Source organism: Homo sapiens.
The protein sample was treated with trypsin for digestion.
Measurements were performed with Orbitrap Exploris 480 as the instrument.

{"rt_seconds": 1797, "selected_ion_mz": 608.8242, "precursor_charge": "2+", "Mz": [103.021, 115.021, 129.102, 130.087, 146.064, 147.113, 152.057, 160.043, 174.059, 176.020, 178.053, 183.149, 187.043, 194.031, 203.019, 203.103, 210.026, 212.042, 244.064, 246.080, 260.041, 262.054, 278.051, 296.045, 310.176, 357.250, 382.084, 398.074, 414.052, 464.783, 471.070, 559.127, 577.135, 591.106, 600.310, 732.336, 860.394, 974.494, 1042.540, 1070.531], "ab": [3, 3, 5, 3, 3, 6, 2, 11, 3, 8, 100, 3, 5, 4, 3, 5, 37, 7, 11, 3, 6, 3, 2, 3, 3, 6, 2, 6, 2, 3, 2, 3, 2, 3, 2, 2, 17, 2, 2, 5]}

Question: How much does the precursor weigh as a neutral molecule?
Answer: Neutral mass: 1215.634 Da; formula: (m/z − 1.00728) × 2.

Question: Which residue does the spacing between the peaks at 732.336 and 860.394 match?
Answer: The residue matching the gap of 128.058 is glutamine (Q), residue mass 128.059.

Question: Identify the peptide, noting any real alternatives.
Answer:
  [Acetyl]-MDTSRVQPIK 0.99

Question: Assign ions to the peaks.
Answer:
129.102 → y1-H2O
130.087 → y1-NH3
146.064 → a1
147.113 → y1
174.059 → b1
357.250 → y3
464.783 → y8++
600.310 → p-NH3++
732.336 → b6
860.394 → b7
1042.540 → a9
1070.531 → b9

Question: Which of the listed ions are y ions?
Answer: y1, y3 and y8.

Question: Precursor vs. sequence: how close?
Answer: The m/z should be 608.8214 in theory, so the error is +4.7 ppm.